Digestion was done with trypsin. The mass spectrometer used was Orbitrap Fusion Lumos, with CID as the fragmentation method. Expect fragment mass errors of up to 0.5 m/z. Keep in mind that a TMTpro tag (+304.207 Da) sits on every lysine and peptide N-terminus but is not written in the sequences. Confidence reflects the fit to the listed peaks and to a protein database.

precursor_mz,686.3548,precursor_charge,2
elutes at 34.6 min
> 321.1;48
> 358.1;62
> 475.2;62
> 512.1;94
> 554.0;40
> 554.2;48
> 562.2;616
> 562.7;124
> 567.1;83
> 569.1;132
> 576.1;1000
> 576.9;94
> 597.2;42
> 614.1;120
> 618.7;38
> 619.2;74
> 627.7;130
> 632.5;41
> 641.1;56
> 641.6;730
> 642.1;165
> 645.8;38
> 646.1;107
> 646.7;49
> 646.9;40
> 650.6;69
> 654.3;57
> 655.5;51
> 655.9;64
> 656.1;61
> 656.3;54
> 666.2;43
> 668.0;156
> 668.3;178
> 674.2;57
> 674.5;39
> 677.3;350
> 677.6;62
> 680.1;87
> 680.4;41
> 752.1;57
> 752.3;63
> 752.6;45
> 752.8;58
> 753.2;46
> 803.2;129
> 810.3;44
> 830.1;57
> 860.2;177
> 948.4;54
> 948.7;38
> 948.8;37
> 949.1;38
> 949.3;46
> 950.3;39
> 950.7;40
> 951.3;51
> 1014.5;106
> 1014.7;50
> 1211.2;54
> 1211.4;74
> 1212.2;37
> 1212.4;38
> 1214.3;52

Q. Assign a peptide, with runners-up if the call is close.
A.
  GLSGPSGPGHMA (prob. 99%)

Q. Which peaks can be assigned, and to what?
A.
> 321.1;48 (n/a)
> 358.1;62 (y(3))
> 475.2;62 (b(2))
> 512.1;94 (y(5))
> 554.0;40 (n/a)
> 554.2;48 (n/a)
> 562.2;616 (b(3))
> 562.7;124 (n/a)
> 567.1;83 (n/a)
> 569.1;132 (y(6))
> 576.1;1000 (b(10)++)
> 576.9;94 (n/a)
> 597.2;42 (n/a)
> 614.1;120 (n/a)
> 618.7;38 (n/a)
> 619.2;74 (b(4))
> 627.7;130 (n/a)
> 632.5;41 (n/a)
> 641.1;56 (n/a)
> 641.6;730 (b(11)++)
> 642.1;165 (n/a)
> 645.8;38 (n/a)
> 646.1;107 (n/a)
> 646.7;49 (n/a)
> 646.9;40 (n/a)
> 650.6;69 (n/a)
> 654.3;57 (n/a)
> 655.5;51 (n/a)
> 655.9;64 (n/a)
> 656.1;61 (y(7))
> 656.3;54 (n/a)
> 666.2;43 (n/a)
> 668.0;156 (n/a)
> 668.3;178 (n/a)
> 674.2;57 (n/a)
> 674.5;39 (n/a)
> 677.3;350 (precursor-H2O++)
> 677.6;62 (n/a)
> 680.1;87 (n/a)
> 680.4;41 (n/a)
> 752.1;57 (n/a)
> 752.3;63 (n/a)
> 752.6;45 (n/a)
> 752.8;58 (n/a)
> 753.2;46 (n/a)
> 803.2;129 (b(6))
> 810.3;44 (y(9))
> 830.1;57 (n/a)
> 860.2;177 (b(7))
> 948.4;54 (n/a)
> 948.7;38 (n/a)
> 948.8;37 (n/a)
> 949.1;38 (n/a)
> 949.3;46 (n/a)
> 950.3;39 (n/a)
> 950.7;40 (n/a)
> 951.3;51 (n/a)
> 1014.5;106 (b(9))
> 1014.7;50 (n/a)
> 1211.2;54 (n/a)
> 1211.4;74 (n/a)
> 1212.2;37 (n/a)
> 1212.4;38 (n/a)
> 1214.3;52 (n/a)

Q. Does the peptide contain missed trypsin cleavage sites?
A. None present.

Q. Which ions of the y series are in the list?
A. y3, y5, y6, y7 and y9.